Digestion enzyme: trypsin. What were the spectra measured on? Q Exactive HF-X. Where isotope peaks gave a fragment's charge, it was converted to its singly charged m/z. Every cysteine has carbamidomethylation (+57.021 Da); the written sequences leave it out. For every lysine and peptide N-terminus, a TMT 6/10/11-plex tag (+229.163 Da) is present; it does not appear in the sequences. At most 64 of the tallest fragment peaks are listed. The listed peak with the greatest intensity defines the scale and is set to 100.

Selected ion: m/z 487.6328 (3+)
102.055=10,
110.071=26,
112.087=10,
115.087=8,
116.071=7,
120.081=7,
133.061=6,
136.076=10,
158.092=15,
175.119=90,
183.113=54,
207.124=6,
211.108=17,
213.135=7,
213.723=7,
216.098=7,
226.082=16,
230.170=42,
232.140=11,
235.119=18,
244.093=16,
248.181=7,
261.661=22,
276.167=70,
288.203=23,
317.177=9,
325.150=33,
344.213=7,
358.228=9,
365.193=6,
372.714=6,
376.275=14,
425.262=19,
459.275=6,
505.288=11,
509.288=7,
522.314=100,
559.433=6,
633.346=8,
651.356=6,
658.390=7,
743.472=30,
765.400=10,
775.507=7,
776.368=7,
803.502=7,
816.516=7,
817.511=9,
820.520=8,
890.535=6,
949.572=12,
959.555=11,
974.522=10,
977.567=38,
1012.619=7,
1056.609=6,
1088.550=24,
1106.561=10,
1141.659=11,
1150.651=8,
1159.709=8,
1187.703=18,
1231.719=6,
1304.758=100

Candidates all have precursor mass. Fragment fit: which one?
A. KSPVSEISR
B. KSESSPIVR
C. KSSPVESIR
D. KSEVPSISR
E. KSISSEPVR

Chosen: B (KSESSPIVR). Count the b and y ions that match: 1 for A, 6 for B, 2 for C, 3 for D and 2 for E.

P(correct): 98%
Ions assigned: y(1) 175.119; intact tag 230.170; b(5) 977.567; b(7) 1187.703; y(1)-NH3 158.092; a(5) 949.572; b(5)-H2O 959.555; imm E 102.055; imm R-NH3 112.087; a(7) 1159.709; a(3) 775.507; y(6) 658.390; b(3) 803.502; a(1) 559.433; b(4) 890.535; b(6)-H2O 1056.609